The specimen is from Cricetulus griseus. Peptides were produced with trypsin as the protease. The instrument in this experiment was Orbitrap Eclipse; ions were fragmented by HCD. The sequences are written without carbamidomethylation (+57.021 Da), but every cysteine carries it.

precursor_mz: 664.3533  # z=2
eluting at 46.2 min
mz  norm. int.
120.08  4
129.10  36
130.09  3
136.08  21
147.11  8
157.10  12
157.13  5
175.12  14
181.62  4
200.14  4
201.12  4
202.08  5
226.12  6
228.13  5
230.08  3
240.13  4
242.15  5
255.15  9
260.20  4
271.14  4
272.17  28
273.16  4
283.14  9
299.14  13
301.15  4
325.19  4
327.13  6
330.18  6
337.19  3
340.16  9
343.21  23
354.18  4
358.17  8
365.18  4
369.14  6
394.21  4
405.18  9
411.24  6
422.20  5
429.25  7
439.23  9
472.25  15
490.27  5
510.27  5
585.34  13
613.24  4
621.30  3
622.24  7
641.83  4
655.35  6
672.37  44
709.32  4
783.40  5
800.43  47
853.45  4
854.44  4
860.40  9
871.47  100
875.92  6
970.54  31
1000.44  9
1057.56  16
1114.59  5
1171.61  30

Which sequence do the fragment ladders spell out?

The precursor at m/z 664.3533, charge 2+, has a neutral mass of 1326.692 Da.

y ladder, starting at 19.018 for water plus a proton, read from the C-terminus:
y1 175.12: +156.10 = R
y2 272.17: +97.05 = P
y3 343.21: +71.04 = A
y4 472.25: +129.04 = E
y5 585.34: +113.09 = L/I
y6 672.37: +87.03 = S
y7 800.43: +128.06 = Q
y8 871.47: +71.04 = A
y9 970.54: +99.07 = V
y10 1057.56: +87.02 = S
y11 1114.59: +57.03 = G
y12 1171.61: +57.02 = G
From the final y ion to the full peptide (MH+): 156.09 = perhaps R, or G + V (order unknown)

The b series is read from the N-terminus and starts from a proton (1.007):
b 157.10: +156.09 = perhaps R, or G + V (order unknown)
b 271.14: +114.04 = maybe N, or G + G
b 358.17: +87.03 = S

From these steps alone: [156.09]GGSVAQSLEAPR. Any L could be I.

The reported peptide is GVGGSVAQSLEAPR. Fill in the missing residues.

156.09 Da is GV, whose residues add up to 156.090.
Peptide mass: 1326.689 Da (calculated).

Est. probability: 99%
Fragment matches: a2 at 129.10, b2 at 157.10, y1 at 175.12, int(SL) at 201.12, int(GGS) at 202.08, y2-17 at 255.15, b4 at 271.14, y2 at 272.17, int(VGGS) at 301.15, a5 at 330.18, b5-18 at 340.16, y3 at 343.21, b5 at 358.17, b6-18 at 439.23, y4 at 472.25, b7-18 at 510.27, y5 at 585.34, precursor-18^2+ at 655.35, y6 at 672.37, y7-17 at 783.40, y7 at 800.43, y8-18 at 853.45, y8-17 at 854.44, y8 at 871.47, y9 at 970.54, y10 at 1057.56, y11 at 1114.59, y12 at 1171.61